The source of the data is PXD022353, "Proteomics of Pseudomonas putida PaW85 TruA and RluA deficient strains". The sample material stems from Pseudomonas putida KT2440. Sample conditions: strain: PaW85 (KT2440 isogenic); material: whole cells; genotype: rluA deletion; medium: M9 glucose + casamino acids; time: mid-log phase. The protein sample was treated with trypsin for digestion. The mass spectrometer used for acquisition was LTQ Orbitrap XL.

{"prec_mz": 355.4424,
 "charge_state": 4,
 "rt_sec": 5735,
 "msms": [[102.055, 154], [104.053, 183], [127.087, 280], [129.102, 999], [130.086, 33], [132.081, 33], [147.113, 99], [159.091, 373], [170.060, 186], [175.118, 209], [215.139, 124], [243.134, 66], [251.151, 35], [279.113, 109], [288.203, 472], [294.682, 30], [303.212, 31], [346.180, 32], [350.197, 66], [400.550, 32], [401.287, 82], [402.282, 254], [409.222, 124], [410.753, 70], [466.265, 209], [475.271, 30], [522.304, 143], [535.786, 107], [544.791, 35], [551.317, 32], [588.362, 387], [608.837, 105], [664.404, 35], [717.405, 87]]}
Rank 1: AMKEELEWVRK
Certainty: confident, 99%
Lower-ranked matches: -
Monoisotopic mass: 1417.7388 Da | Cleavages seen: 7 of 10 | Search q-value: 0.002 | Order not fixed by the main ion series: A1-M2, E4-L6
Marked peaks:
129.10  y(1)-H2O+
588.36  y(4)+
159.09  imm W
402.28  y(3)+
104.05  imm M
102.06  imm E
535.79  y(8)-H2O++
608.84  y(9)++
147.11  y(1)+
717.41  y(5)+
350.20  y(5)-H2O++
544.79  y(8)++
130.09  y(1)-NH3+
303.21  y(2)+
294.68  y(4)++